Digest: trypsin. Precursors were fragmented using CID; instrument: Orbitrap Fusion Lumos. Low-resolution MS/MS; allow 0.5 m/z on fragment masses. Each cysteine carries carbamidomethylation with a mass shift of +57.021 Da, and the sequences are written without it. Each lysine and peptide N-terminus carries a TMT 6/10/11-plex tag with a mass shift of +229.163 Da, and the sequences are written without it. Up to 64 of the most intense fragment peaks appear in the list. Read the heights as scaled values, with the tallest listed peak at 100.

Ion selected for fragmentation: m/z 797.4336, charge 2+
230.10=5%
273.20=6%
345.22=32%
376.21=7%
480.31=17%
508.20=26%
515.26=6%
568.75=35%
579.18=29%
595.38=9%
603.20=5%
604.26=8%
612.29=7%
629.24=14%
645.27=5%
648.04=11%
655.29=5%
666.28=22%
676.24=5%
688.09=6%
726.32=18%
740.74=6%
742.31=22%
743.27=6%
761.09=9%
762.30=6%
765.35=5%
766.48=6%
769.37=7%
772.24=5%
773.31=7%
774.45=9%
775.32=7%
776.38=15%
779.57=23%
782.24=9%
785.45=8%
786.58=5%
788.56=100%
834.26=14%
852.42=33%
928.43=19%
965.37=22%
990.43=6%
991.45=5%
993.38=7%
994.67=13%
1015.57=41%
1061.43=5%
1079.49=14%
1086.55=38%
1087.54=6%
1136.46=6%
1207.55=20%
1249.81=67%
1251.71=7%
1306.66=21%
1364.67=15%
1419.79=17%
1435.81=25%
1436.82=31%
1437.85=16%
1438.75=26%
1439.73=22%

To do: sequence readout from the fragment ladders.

Taking the precursor at m/z 797.4336 with its charge of 2+, we get a neutral mass of 1592.853 Da.

The y ions, taken from the C-terminus, build up from water plus a proton (19.018):
y 515.26: +496.24 = a stretch of undetermined residues
y 629.24: +113.98 = N
y 742.31: +113.07 = L/I
y 928.43: +186.12 = W
y 1015.57: +87.14 = S
y 1086.55: +70.98 = A
y 1249.81: +163.26 = Y
MH+ minus the last y ion: 344.05 = D with the terminal +229.16

Stepping through the b ions from the N-terminus, beginning from a proton (1.007):
b1 345.22: +344.21 = D with the terminal +229.16
b2 508.20: +162.98 = Y
b3 579.18: +70.98 = A
b4 666.28: +87.10 = S
b5 852.42: +186.14 = W
b6 965.37: +112.95 = L/I
b7 1079.49: +114.12 = N
b8 1136.46: +56.97 = G
b9 1207.55: +71.09 = A
b10 1306.66: +99.11 = V
b11 1419.79: +113.13 = L/I
What remains between the final b ion and the whole peptide (MH+, less water)? 156.06 = R

The matching peptide is DYASWINGAVIR; 1592.851 Da is its calculated mass. The masses do not tell L from I, so that choice is not read from the ladders.

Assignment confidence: 99%
Fragment ions: b1+ at 345.22; a2+ at 480.31; b2+ at 508.20; y5+ at 515.26; b3+ at 579.18; y6-NH3+ at 612.29; y6+ at 629.24; b4+ at 666.28; y7+ at 742.31; y7+ iso1 at 743.27; prec-H2O++ at 788.56; b5-H2O+ at 834.26; b5+ at 852.42; y8+ at 928.43; b6+ at 965.37; y9+ at 1015.57; b7-H2O+ at 1061.43; b7+ at 1079.49; y10+ at 1086.55; y10+ iso1 at 1087.54; b8+ at 1136.46; b9+ at 1207.55; y11+ at 1249.81; b10+ at 1306.66; b11+ at 1419.79